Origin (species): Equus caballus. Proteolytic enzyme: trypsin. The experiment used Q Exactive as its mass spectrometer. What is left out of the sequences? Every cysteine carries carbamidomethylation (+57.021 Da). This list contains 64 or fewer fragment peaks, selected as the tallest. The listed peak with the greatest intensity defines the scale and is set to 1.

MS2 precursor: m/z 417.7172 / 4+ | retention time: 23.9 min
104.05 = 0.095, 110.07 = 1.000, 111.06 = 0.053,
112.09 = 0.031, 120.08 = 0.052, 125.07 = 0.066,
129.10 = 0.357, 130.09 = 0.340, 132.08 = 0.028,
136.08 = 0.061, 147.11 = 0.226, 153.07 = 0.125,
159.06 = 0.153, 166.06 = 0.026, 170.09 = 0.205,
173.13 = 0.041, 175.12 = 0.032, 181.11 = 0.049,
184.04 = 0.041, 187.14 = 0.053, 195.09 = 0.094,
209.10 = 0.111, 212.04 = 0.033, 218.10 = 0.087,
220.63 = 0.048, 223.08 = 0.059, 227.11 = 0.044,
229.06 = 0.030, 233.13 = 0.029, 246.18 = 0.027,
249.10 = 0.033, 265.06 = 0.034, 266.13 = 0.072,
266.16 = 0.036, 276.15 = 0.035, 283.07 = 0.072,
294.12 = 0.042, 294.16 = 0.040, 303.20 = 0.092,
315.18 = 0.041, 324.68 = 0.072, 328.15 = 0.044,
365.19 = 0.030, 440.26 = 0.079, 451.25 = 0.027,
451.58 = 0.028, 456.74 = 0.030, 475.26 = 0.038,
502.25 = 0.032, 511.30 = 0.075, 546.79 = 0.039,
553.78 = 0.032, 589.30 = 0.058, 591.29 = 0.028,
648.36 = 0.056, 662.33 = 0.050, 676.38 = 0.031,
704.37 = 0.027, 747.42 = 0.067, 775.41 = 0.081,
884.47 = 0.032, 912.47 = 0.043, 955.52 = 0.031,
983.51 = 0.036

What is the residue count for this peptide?
15 residues in total.

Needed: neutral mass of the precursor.
The expression (m/z − 1.00728) × 4 evaluates to 1666.840 Da.

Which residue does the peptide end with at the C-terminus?
Lysine (K)

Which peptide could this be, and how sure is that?
NMASRPYSIHAHGVK (confidence 99%)

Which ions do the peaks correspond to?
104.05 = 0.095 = imm M, 110.07 = 1.000 = imm H, 111.06 = 0.053 = unassigned,
112.09 = 0.031 = imm R-NH3, 120.08 = 0.052 = unassigned, 125.07 = 0.066 = unassigned,
129.10 = 0.357 = y1-H2O, 130.09 = 0.340 = y1-NH3, 132.08 = 0.028 = unassigned,
136.08 = 0.061 = imm Y, 147.11 = 0.226 = y1, 153.07 = 0.125 = unassigned,
159.06 = 0.153 = unassigned, 166.06 = 0.026 = unassigned, 170.09 = 0.205 = unassigned,
173.13 = 0.041 = unassigned, 175.12 = 0.032 = unassigned, 181.11 = 0.049 = internal HA-CO,
184.04 = 0.041 = unassigned, 187.14 = 0.053 = unassigned, 195.09 = 0.094 = internal HG,
209.10 = 0.111 = internal HA, 212.04 = 0.033 = unassigned, 218.10 = 0.087 = a2,
220.63 = 0.048 = y4 2+, 223.08 = 0.059 = unassigned, 227.11 = 0.044 = unassigned,
229.06 = 0.030 = b2-NH3, 233.13 = 0.029 = unassigned, 246.18 = 0.027 = y2,
249.10 = 0.033 = unassigned, 265.06 = 0.034 = unassigned, 266.13 = 0.072 = internal AHG,
266.16 = 0.036 = unassigned, 276.15 = 0.035 = unassigned, 283.07 = 0.072 = unassigned,
294.12 = 0.042 = unassigned, 294.16 = 0.040 = internal HGV, 303.20 = 0.092 = y3,
315.18 = 0.041 = internal ASR, 324.68 = 0.072 = y6 2+, 328.15 = 0.044 = unassigned,
365.19 = 0.030 = internal AHGV, 440.26 = 0.079 = y4, 451.25 = 0.027 = y12 3+,
451.58 = 0.028 = y12 3+ M+1, 456.74 = 0.030 = unassigned, 475.26 = 0.038 = unassigned,
502.25 = 0.032 = unassigned, 511.30 = 0.075 = y5, 546.79 = 0.039 = unassigned,
553.78 = 0.032 = unassigned, 589.30 = 0.058 = unassigned, 591.29 = 0.028 = unassigned,
648.36 = 0.056 = y6, 662.33 = 0.050 = unassigned, 676.38 = 0.031 = unassigned,
704.37 = 0.027 = unassigned, 747.42 = 0.067 = unassigned, 775.41 = 0.081 = unassigned,
884.47 = 0.032 = unassigned, 912.47 = 0.043 = unassigned, 955.52 = 0.031 = unassigned,
983.51 = 0.036 = unassigned

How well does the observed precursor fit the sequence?
The theoretical m/z is 417.7163, which gives an error of +2.1 ppm.

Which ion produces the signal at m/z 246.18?
Peak m/z 246.18 -> y2: the last 2 residues (VK), charge 1+.

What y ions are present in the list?
y1, y2, y3, y4, y5, y6 and y12.